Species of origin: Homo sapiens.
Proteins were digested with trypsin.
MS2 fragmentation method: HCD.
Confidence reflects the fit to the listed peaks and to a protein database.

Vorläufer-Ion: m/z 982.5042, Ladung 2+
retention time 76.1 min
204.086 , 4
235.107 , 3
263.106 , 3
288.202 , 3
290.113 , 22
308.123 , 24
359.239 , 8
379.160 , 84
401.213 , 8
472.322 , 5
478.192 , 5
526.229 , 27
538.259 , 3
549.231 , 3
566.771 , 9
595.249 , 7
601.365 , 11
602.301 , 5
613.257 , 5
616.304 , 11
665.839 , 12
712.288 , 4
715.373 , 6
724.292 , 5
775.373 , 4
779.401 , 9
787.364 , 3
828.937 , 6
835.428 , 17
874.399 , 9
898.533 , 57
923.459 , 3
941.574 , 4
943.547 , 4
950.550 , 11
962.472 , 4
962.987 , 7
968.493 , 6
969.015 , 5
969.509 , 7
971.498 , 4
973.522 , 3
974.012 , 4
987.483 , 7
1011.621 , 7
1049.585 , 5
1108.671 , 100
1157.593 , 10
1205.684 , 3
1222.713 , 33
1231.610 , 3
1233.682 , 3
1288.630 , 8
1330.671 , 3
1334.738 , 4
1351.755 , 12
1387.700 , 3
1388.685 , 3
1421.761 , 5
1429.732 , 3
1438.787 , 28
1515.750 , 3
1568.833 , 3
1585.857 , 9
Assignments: 235.107: int YA, 288.202: y(2), 290.113: b(2)-H2O, 308.123: b(2), 359.239: y(3), 379.160: b(3), 472.322: y(4), 478.192: int FSEN, 526.229: b(4), 595.249: b(5)-H2O, 601.365: y(5), 613.257: b(5), 724.292: b(6)-H2O, 898.533: y(8), 1011.621: y(9), 1108.671: y(10), 1205.684: y(11)-NH3, 1222.713: y(11), 1334.738: y(12)-NH3, 1351.755: y(12), 1421.761: y(13)-NH3, 1438.787: y(13), 1568.833: y(14)-NH3, 1585.857: y(14)
Interpretation: [+43.0058]-TYAFSENPLPTVEIAIR 0.99
Precursor mass error: -5.7 ppm; Matched intensity: 68%; Protein: SWI/SNF-related matrix-associated actin-dependent regulator of chromatin subfamily B member 1 (SMARCB1, Q12824); Protein positions: 325-341; Organism: Homo sapiens; Neutral mass: 1962.994 Da; Order taken from the database: T1-Y2, P10-V12, I16-R17